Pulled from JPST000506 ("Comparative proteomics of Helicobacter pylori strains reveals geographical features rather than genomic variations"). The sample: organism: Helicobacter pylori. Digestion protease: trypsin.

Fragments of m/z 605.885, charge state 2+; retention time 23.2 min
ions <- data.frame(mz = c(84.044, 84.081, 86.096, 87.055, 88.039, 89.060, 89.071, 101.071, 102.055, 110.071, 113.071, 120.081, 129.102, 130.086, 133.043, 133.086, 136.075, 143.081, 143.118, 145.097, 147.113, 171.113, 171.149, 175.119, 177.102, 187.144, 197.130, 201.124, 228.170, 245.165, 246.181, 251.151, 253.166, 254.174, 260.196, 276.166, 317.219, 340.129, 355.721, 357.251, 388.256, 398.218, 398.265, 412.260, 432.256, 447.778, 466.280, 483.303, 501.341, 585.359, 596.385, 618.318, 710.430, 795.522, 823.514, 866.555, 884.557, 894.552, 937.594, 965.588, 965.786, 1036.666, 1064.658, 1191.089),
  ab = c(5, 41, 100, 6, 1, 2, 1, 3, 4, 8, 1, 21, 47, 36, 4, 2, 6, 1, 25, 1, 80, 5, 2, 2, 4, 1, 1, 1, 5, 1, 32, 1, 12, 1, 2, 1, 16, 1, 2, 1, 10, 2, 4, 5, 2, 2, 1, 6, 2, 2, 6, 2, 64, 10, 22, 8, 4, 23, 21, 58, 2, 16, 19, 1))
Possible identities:
1) (+57.02)-LRGVLNIAAVK [75%]
Precursor neutral mass: 1209.755 Da
What each peak is:
- immonium K-NH3, 84.08
- immonium L/I, 86.10
- immonium N, 87.06
- y1-H2O, 129.10
- y1-NH3, 130.09
- internal-AA, 143.08
- a1, 143.12
- y1, 147.11
- b1, 171.11
- y2-H2O, 228.17
- y2, 246.18
- y3, 317.22
- b6++, 355.72
- y4, 388.26
- b7++, 412.26
- b8++, 447.78
- b4-NH3, 466.28
- b4, 483.30
- y5, 501.34
- b5, 596.39
- b6, 710.43
- a7, 795.52
- b7, 823.51
- a8, 866.56
- y9, 884.56
- b8, 894.55
- a9, 937.59
- b9, 965.59
- a10, 1036.67
- b10, 1064.66